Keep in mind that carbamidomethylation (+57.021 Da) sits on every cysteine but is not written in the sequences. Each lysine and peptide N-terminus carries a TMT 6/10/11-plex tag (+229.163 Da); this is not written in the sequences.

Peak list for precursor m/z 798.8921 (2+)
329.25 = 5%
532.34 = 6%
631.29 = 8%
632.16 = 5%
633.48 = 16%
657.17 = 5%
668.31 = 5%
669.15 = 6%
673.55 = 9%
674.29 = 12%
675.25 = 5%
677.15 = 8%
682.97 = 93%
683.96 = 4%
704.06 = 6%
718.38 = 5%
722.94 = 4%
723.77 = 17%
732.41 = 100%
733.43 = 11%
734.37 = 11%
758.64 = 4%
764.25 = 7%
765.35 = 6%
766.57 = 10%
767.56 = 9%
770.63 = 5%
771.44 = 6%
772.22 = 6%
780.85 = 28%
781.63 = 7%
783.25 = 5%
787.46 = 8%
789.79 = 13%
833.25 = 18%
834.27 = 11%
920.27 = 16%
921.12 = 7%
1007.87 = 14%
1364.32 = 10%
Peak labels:
y8+ 764.25
b1+ 329.25
b5+ 734.37
b6+ 833.25
b12+ 1364.32
y7+ or b4+ 677.15
y10+ or b7+ 920.27
precursor-H2O++ 789.79
b6+ isotope 834.27
Plausible peptides:
#1 VNM[+15.9949]SGVSSSNGVVD: probable, 90%
Mods: oxidation on M3
Molecular formula: C61[13C]4H110N17[15N]O26S
Theoretical neutral mass: 1595.7664 Da
Error: +2.0 ppm
Cleavage: one end was not made by the enzyme
Order not shown by the fragments: N2-G5, S7-V12, V13-D14

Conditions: Species in the dataset: Homo sapiens and Mus musculus. The sample: material: hippocampus; tmt channels: Ubqln2 knockout and wild type littermates mixed; method: TMT10-plex SPS-MS3, Orbitrap Fusion; fraction: 5. Protease for the digest: trypsin. The fragments were produced by CID. Fragments were measured at unit resolution, so match them within 0.5 m/z.